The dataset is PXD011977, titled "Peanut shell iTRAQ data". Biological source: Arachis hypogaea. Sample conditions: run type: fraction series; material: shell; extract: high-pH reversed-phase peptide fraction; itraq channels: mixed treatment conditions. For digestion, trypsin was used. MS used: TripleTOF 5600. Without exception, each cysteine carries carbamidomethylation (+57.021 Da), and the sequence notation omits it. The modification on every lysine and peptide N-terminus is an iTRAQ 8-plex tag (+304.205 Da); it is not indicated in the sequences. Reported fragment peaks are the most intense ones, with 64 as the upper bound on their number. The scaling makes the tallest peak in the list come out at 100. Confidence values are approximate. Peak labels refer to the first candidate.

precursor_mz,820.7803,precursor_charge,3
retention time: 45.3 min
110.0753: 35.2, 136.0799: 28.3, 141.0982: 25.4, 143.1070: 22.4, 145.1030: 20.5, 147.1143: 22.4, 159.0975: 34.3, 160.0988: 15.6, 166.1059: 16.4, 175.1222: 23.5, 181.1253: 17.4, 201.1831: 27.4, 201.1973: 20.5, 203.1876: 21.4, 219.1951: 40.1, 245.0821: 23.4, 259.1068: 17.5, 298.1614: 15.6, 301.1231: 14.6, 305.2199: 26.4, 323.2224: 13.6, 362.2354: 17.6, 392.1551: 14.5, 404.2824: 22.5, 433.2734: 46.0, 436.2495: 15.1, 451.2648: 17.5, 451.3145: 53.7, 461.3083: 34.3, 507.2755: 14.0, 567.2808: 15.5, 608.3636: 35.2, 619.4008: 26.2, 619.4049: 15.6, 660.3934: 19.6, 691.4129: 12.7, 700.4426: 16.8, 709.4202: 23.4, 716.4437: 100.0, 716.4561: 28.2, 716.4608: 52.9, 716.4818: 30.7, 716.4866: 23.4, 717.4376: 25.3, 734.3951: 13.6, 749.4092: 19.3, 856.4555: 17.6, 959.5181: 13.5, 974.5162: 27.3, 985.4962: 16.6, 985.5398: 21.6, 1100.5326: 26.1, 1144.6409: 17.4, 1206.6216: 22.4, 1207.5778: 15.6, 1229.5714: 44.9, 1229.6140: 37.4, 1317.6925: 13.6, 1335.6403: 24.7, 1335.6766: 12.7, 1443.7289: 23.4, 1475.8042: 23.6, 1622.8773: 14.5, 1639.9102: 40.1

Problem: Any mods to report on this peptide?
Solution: No modification to report.

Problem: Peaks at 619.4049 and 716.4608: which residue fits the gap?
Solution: The spacing of 97.0559 matches proline (P), whose residue mass is 97.0528.

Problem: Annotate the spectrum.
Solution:
mz,ion
451.3145,y(1) +K
619.4049,y(3) +PA
716.4608,y(4) +P
1475.8042,y(11)
362.2354,b(1) +G
461.3083,b(2) +V
608.3636,b(3) +F
709.4202,b(4) +T
985.5398,b(6) +FE
1229.6140,b(8) +DE
1443.7289,b(10) +IT
691.4129,b(4)-H2O

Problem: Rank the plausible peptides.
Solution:
* GVFTFEDEITSTLPPAK	99%

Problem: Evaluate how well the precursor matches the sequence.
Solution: Theory gives m/z 820.7876; the error is then -8.9 ppm.

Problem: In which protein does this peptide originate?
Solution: Ara h 8 allergen isoform 3 (B1PYZ4), residues 2 to 18 (other genes whose proteins hold it: 2).